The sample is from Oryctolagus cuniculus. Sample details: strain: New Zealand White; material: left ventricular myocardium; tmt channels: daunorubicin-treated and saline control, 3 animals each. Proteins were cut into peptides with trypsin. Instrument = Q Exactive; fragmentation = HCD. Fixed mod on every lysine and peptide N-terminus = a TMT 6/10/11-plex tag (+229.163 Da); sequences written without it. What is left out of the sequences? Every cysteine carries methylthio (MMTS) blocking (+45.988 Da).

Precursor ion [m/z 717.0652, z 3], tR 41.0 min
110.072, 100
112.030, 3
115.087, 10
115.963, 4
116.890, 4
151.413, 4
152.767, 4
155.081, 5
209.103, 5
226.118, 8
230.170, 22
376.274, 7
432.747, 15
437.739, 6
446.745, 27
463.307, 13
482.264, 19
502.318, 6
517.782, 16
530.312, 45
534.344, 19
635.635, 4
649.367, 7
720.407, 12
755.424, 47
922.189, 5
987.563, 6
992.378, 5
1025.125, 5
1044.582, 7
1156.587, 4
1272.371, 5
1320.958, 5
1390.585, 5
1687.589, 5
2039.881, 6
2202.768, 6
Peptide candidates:
  ATGAPQHAAAGPGLADASK: 0.99
Precursor mass error: +2.1 ppm
Intensity explained: 79%
Bond coverage: 12 of 18
Order not shown by the fragments: A1-A4, P5-Q6, P12-L14
Peak assignments: 110.072 [imm. H]; 155.081 [int(GP)]; 209.103 [int(HA)]; 226.118 [int(PQ)]; 230.170 [intact tag]; 376.274 [y(1)]; 437.739 [b(7)-H2O²⁺]; 446.745 [b(7)²⁺]; 463.307 [y(2)]; 482.264 [b(8)²⁺]; 502.318 [a(4)]; 517.782 [b(9)²⁺]; 530.312 [b(4)]; 534.344 [y(3)]; 649.367 [y(4)]; 720.407 [y(5)]; 755.424 [b(6)]; 987.563 [y(8)]; 1044.582 [y(9)]